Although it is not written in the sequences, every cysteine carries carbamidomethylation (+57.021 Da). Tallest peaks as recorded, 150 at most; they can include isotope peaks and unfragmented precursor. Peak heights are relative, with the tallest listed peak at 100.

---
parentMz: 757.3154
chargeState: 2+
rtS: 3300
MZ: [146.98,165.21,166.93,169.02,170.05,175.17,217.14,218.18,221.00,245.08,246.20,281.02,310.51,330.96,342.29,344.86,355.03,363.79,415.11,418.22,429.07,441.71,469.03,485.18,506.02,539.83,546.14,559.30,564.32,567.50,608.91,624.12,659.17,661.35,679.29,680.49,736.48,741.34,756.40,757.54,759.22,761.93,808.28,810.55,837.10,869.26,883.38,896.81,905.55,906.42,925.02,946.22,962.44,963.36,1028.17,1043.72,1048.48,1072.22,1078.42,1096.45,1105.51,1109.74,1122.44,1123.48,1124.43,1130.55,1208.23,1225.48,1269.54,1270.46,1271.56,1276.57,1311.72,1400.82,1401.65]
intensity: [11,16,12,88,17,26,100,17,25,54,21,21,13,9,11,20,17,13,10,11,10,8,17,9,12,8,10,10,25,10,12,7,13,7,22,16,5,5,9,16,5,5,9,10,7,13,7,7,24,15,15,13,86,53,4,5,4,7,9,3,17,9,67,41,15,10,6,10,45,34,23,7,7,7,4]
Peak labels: 175.17 y1; 217.14 a2; 245.08 b2; 418.22 y3-H2O; 564.32 y4; 661.35 y5-H2O; 679.29 y5; 808.28 y6; 905.55 y7; 906.42 y7 iso1; 962.44 y8; 963.36 y8 iso1; 1078.42 b9; 1122.44 y9; 1123.48 y9 iso1; 1269.54 y10; 1270.46 y10 iso1
ID: IMFCGPEDQTCR (firm, 99%)
PTMs: only the fixed ones; Molecular formula: C61H96N18O21S3; Mass error: +0.2 ppm; Explained intensity: 47%; Bonds covered: 9 of 11; Protein: Integrin alpha-4 isoform X1 (itga4, A0AC58GHP5); Taxon: Danio rerio; Precursor neutral mass: 1512.616 Da

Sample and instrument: Sample species: Danio rerio. Digestion protease: trypsin. Instrument and fragmentation method: LTQ Orbitrap, HCD. Fragment m/z values are accurate only to about 0.5.